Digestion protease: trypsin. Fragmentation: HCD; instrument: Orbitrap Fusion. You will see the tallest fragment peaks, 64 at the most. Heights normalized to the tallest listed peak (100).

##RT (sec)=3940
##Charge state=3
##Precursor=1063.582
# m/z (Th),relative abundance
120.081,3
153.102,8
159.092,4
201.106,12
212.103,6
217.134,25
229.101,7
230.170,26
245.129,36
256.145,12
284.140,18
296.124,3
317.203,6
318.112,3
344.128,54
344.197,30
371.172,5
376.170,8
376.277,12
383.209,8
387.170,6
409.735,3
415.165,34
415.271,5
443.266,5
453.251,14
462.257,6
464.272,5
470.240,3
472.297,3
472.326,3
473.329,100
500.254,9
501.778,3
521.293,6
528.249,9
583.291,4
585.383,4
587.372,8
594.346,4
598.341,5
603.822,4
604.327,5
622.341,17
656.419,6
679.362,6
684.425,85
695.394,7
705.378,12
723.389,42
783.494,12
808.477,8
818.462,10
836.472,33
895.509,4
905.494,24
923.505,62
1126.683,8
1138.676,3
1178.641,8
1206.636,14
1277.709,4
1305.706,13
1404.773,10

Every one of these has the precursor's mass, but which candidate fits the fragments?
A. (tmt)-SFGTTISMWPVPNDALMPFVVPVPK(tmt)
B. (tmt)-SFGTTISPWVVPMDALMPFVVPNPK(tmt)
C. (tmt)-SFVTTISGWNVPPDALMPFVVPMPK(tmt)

Answer: B

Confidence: 99%
Matched peaks: 120.08 immonium F, 159.09 immonium W, 201.11 int PM-CO, 212.10 int PN, 217.13 int PF-CO, 229.10 int PM, 230.17 cleaved tag, 245.13 int PF, 256.15 int PW-CO, 284.14 int PW, 317.20 b1, 318.11 int MDA, 344.13 int PMD, 344.20 int PFV, 371.17 int SPW, 376.17 int MPF, 376.28 y1, 383.21 int PWV, 415.17 int PMDA, 443.27 int PFVV, 464.27 b2, 470.24 int SPWV, 473.33 y2, 521.29 b3, 528.25 int PMDAL, 587.37 y3, 594.35 a4, 604.33 b4-H2O, 622.34 b4, 684.43 y4, 695.39 a5, 705.38 b5-H2O, 723.39 b5, 783.49 y5, 808.48 a6, 818.46 b6-H2O, 836.47 b6, 895.51 a7, 905.49 b7-H2O, 923.51 b7, 1126.68 y8, 1178.64 a9, 1206.64 b9, 1277.71 a10, 1305.71 b10, 1404.77 b11